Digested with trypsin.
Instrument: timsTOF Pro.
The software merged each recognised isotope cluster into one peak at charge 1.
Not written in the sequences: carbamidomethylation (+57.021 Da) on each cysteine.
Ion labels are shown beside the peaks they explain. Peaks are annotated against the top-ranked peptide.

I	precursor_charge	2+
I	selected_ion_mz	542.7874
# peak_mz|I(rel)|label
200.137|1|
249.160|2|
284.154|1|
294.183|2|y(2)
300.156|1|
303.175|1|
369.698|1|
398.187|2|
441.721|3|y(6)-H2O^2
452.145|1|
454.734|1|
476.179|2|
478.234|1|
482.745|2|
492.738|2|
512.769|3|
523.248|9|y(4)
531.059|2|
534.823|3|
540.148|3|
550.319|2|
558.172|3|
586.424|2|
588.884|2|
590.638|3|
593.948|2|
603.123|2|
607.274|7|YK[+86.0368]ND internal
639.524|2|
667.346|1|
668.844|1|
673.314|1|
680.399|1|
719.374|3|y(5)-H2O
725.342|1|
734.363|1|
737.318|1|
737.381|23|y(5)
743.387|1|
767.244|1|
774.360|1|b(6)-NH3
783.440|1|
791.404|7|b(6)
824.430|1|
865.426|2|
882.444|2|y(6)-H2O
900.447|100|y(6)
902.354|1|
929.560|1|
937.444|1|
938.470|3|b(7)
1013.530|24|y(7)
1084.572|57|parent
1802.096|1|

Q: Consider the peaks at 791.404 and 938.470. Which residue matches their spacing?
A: The spacing comes out at 147.066. That corresponds to phenylalanine (F), residue mass 147.068.

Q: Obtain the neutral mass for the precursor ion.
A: 1083.560 Da, which is the difference m/z − 1.00728 multiplied by 2.

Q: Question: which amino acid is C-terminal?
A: That is lysine (K).

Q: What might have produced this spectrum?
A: ALYK[+86.0368]NDFK (0.90)

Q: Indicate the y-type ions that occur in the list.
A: y2, y4, y5, y6 and y7.

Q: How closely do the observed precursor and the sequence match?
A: With a calculated m/z of 542.7873, the error comes to +0.2 ppm.